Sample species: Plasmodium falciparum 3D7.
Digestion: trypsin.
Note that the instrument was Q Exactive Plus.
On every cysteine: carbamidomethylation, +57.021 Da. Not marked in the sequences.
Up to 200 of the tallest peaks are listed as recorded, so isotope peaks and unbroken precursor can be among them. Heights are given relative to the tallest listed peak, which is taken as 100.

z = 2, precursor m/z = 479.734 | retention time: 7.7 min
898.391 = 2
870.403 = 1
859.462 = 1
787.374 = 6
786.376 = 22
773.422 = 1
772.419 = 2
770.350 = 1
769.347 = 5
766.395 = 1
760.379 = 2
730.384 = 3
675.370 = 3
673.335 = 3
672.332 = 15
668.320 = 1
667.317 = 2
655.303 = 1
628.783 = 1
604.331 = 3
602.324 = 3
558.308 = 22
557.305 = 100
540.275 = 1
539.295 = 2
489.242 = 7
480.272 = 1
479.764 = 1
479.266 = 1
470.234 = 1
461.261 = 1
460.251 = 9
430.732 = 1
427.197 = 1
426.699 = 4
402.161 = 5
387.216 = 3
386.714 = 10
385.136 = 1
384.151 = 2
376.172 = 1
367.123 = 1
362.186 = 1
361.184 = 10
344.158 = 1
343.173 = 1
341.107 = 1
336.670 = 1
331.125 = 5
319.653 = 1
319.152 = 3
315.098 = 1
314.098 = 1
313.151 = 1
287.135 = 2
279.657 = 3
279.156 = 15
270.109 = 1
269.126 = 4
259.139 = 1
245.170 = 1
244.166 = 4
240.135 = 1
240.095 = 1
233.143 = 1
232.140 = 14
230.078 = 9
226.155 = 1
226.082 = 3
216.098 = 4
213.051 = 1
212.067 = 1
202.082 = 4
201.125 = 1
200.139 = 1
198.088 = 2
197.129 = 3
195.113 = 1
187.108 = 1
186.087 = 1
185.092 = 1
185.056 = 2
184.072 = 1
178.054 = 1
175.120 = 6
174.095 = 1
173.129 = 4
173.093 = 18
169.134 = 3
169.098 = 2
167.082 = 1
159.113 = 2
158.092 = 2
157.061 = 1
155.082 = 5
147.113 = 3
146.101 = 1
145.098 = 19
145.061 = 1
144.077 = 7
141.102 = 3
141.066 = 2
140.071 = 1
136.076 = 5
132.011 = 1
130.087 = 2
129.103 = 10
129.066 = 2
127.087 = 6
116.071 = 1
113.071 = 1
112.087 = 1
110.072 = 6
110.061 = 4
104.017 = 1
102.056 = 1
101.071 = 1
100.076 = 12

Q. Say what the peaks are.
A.
- y1 +R, 175.120
- y2 +G, 232.140
- y3 +E, 361.184
- y4 +V, 460.251
- y5 +P, 557.305
- y5²⁺, 279.156
- y6 +D, 672.332
- y6²⁺, 336.670
- y7 +N, 786.376
- b2 +AT, 173.093
- b3 +N, 287.135
- b4 +D, 402.161
- y1-NH3, 158.092
- y3-H2O, 343.173
- y3-NH3, 344.158
- y5-H2O, 539.295
- y5-NH3, 540.275
- y6-NH3, 655.303
- y7-NH3, 769.347
- y8-NH3, 870.403
- b2-H2O, 155.082
- b3-H2O, 269.126
- b3-NH3, 270.109
- b4-H2O, 384.151
- b4-NH3, 385.136
- a2, 145.098
- a3, 259.139
- internal PV-CO, 169.134
- internal PV, 197.129
- internal TN-H2O, 198.088
- internal ND-CO, 202.082
- internal TN, 216.098
- internal ND, 230.078
- internal TND, 331.125
- E immonium, 102.056
- R-NH3 immonium, 112.087
- a2 isotope, 146.101
- b2 isotope, 174.095
- y2 isotope, 233.143
- y5²⁺ isotope, 279.657
- y3 isotope, 362.186
- y5 isotope, 558.308
- y6 isotope, 673.335
- y7-NH3 isotope, 770.350
- y7 isotope, 787.374

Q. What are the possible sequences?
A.
1) ATNDPVEGR | 99%

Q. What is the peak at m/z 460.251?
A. Ion y4 is the peak at m/z 460.251: the last 4 residues (VEGR), charge 1+.

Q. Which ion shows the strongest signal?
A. Identity of m/z 557.305: y5 - the last 5 residues (PVEGR), charge 1+.